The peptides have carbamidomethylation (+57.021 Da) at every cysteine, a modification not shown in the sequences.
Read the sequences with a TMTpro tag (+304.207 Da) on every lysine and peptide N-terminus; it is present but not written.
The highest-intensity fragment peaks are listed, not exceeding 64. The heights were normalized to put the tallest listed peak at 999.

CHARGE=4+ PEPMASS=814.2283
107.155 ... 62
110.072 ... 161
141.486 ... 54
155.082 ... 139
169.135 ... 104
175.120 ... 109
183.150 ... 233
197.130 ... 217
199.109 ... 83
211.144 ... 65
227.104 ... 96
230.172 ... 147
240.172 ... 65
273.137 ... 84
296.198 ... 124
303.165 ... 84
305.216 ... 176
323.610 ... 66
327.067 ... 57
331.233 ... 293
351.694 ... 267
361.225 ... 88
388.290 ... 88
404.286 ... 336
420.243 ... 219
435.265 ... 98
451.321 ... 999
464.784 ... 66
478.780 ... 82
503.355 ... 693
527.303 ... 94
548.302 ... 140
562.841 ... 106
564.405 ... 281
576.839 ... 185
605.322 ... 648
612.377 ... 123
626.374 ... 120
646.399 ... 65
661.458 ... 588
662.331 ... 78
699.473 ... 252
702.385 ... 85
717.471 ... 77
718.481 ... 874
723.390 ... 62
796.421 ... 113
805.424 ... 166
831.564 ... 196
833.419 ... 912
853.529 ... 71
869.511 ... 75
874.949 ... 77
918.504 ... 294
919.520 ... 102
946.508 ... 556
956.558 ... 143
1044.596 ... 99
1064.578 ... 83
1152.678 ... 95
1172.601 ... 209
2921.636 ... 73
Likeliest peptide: DQGPMLPEPPKNQSPVVLGPIK - 0.99
Modifications: only the fixed ones | Chemical formula: C129[13C]21H248N30[15N]6O40S | Calculated monoisotopic mass: 3252.8726 Da | Precursor error: +3.5 ppm | Explained intensity: 64% | Bond coverage: 13 of 21 | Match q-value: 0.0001 | Observed mass: 3252.884 Da
Labelled peaks: internal-GP (155.082), internal-PV-CO (169.135), internal-LP-CO (183.150), internal-PV (197.130), internal-PE-CO (199.109), internal-LP (211.144), internal-PE (227.104), internal-PVV (296.198), cleaved tag (305.216), y3^2+ (331.233), b1 (420.243), y1 (451.321), b2 (548.302), y2 (564.405), b3 (605.322), y3 (661.458), b4 (702.385), y4 (718.481), a5 (805.424), y5 (831.564), b5 (833.419), a6 (918.504), b6 (946.508), internal-PPKNQS (956.558), b14^2+ (1064.578), b8 (1172.601)

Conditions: The origin of the sample is Mus musculus. Sample conditions: material: medial prefrontal cortex. Digestion enzyme: trypsin. These spectra were measured on Orbitrap Fusion Lumos.